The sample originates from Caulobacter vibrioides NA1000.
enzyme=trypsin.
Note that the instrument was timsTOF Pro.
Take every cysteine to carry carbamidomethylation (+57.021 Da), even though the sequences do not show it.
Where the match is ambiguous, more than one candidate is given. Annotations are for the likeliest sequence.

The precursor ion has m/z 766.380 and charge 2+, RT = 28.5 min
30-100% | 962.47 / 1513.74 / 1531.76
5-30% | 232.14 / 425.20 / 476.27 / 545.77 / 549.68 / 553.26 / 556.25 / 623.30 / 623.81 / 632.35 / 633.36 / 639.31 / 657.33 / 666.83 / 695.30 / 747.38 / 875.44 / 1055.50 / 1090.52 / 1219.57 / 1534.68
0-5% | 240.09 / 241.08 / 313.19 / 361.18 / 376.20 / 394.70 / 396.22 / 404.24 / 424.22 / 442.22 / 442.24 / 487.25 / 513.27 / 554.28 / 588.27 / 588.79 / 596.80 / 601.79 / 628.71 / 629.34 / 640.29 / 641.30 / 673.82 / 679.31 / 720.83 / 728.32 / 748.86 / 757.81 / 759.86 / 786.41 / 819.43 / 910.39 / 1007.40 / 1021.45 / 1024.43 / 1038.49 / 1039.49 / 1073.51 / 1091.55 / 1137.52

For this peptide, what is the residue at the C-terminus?
The residue is arginine (R).

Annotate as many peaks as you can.
1531.76 -> prec, 962.47 -> y10, 875.44 -> y9, 232.14 -> y2, 1090.52 -> y11, 666.83 -> y13^2+, 657.33 -> b6, 476.27 -> y4, 553.26 -> b5-17, 747.38 -> y7, 1219.57 -> y12, 545.77 -> y11^2+, 425.20 -> b4-17, 639.31 -> b6-18, 632.35 -> y6, 1073.51 -> y11-17, 313.19 -> b3, 424.22 -> b4-18, 640.29 -> b6-17, 442.22 -> b4, 1038.49 -> b11-18

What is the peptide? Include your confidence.
QALEQSGADGVMIGR, near certain, 99%